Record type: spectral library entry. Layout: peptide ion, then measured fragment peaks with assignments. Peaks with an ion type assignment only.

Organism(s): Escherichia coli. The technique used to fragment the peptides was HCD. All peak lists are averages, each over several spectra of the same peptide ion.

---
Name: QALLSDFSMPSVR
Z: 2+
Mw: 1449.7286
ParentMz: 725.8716
mz_array: [101.0715,120.0812,157.1340,172.1082,173.1288,175.1194,182.0928,183.0768,183.1132,185.1289,199.1809,200.1035,201.1237,227.1759,285.1928,295.1772,296.1608,313.1876,408.2609,409.2449,441.2465,458.2737,459.2714,589.3136,610.3200,676.3442,716.8678,823.4144,938.4405,1025.4735,1138.5577,1251.6427]
intensity_array: [18,40,9,32,11,47,34,9,15,12,13,53,14,8,6,25,23,72,9,10,15,44,7,16,7,33,23,50,35,100,51,29]
label: ["a1","F immonium","AL-CO internal","a2","LS-CO internal","y1","b2-H2O","b2-NH3","LS-H2O internal","AL internal","LL-CO internal","b2","LS internal","LL internal","a3","b3-H2O","b3-NH3","b3","b4-H2O","b4-NH3","y4-NH3","y4","y4 M+1","y5","b6-H2O","y6","prec-H2O 2+","y7","y8","y9","y10","y11"]
Estimated probability: 99%

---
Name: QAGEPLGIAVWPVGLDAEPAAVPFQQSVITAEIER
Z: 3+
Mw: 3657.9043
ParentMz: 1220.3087
mz_array: [254.1497,373.1867,381.2499,386.1668,417.2461,452.2877,501.2458,546.2884,551.3563,579.2774,596.3051,617.3264,636.2987,718.3728,749.3849,759.4015,766.4089,808.9362,820.4229,831.4574,837.4463,918.5042,919.4926,928.4994,930.5268,936.5150,1017.5578,1104.5834,1105.5745,1122.5944,1145.6161,1273.6757,1318.7147,1420.7448,1488.8124,1500.7745,1517.7964,1616.8634,1687.9043,1803.9283,1855.9932,1985.0424]
intensity_array: [2,4,2,3,3,3,3,3,4,2,2,3,3,10,3,12,12,3,4,10,5,2,4,5,4,15,8,3,4,20,8,4,4,3,2,3,100,10,4,8,17,3]
label: ["PVG internal","PFQ internal","PLGI internal","b4","y3","PLGIA internal","PFQQ internal","y4","PLGIAV internal","b6-NH3","b6","y5","b7-NH3","y6","b8-NH3","y13 2+","b8","y14 2+","b9-NH3","y7","b9","b10-H2O","b10-NH3","y17 2+","y8","b10","y9","b11-H2O","b11-NH3","b11","y10","y11","b13","y12","b15","y13-NH3","y13","y14","y15","b18","y17","y18"]
Estimated probability: 99%

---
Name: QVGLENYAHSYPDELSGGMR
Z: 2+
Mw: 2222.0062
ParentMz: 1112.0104
mz_array: [171.1126,175.1190,200.1394,228.1345,285.1558,381.2131,420.2028,507.2342,509.2724,510.2580,527.2859,620.3187,624.2998,674.8006,749.3619,786.3740,787.3615,848.8719,857.4166,858.4074,864.3872,961.4402,995.4627,998.4490,1012.4831,1081.5087,1082.4919,1099.5178,1103.0101,1103.5020,1124.5046,1211.5365,1244.5693,1245.5585,1262.5818,1348.5959,1419.6332,1582.6995,1696.7465,1825.7854,1826.7781]
intensity_array: [4,27,11,7,9,13,8,11,6,10,3,15,10,4,38,5,26,4,3,6,4,74,13,13,9,4,12,7,36,100,35,61,4,11,6,51,31,11,11,5,7]
label: ["GL internal","y1","a2","b2","b3","b4-NH3","y4","y5","b5-H2O","b5-NH3","b5","y6","b6-NH3","y12 2+","y7","b7-H2O","b7-NH3","y15 2+","b8-H2O","b8-NH3","y8","y9","b9-NH3","y18 2+","b9","b10-H2O","b10-NH3","b10","prec-H2O 2+","prec-NH3 2+","y10","y11","b11-H2O","b11-NH3","b11","y12","y13","y14","y15","y16","y16 M+1"]
Estimated probability: 99%

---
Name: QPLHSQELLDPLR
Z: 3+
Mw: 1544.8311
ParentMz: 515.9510
mz_array: [110.0714,158.0922,175.1189,183.1490,193.1317,201.1233,208.1074,211.1440,216.0979,225.0980,226.1186,229.1182,229.6289,288.2026,337.1740,345.1399,367.2443,368.2287,385.2553,401.6954,458.2460,459.2354,500.2828,545.2822,546.2672,563.2933,613.3667,673.3393,674.3254,726.4510,802.3825,803.3686,855.4925,915.4666,916.4545]
intensity_array: [16,3,30,4,5,7,4,3,6,4,3,5,3,10,6,5,3,6,100,16,9,9,22,4,5,6,25,3,10,9,11,29,5,4,9]
label: ["H immonium","y1-NH3","y1","PL-CO internal","y3 2+","LD-CO internal","b2-H2O","PL internal","SQ internal","HS internal","b2","LD internal","b4-H2O 2+","y2","b6-H2O 2+","SQE internal","y3-H2O","y3-NH3","y3","b7-H2O 2+","b4-H2O","b4-NH3","y4","b5-H2O","b5-NH3","b5","y5","b6-H2O","b6-NH3","y6","b7-H2O","b7-NH3","y7","b8-H2O","b8-NH3"]
Estimated probability: 99%